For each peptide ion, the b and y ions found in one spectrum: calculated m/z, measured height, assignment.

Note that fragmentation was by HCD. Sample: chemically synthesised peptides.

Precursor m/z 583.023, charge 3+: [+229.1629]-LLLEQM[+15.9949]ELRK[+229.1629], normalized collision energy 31
266.692 ... 2 y2^2,
323.234 ... 100 y3^2,
343.254 ... 31 b1,
376.276 ... 26 y1,
387.755 ... 8 y4^2,
456.338 ... 17 b2,
461.273 ... 1 y5^2,
525.302 ... 39 y6^2,
589.824 ... 5 y7^2,
646.366 ... 10 y8^2,
686.397 ... 5 b9^2,
698.465 ... 36 b4,
702.908 ... 22 y9^2,
826.524 ... 12 b5,
973.559 ... 2 b6,
1102.602 ... 9 b7,
1371.787 ... 1 b9

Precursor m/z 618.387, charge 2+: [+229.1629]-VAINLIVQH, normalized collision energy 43
156.077 ... 56 y1,
284.135 ... 2 y2,
329.239 ... 13 b1,
383.204 ... 2 y3,
400.276 ... 26 b2,
513.360 ... 23 b3,
627.403 ... 100 b4,
740.487 ... 63 b5,
853.571 ... 18 b6,
952.639 ... 3 b7

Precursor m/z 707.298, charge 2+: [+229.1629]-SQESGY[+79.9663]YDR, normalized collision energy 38
175.119 ... 100 y1,
290.146 ... 8 y2,
317.202 ... 21 b1,
445.261 ... 19 b2,
453.209 ... 3 y3,
574.303 ... 23 b3,
661.335 ... 13 b4,
696.239 ... 2 y4,
718.357 ... 31 b5,
753.260 ... 5 y5,
840.292 ... 23 y6,
961.387 ... 24 b6,
969.335 ... 5 y7,
1124.450 ... 7 b7,
1239.477 ... 27 b8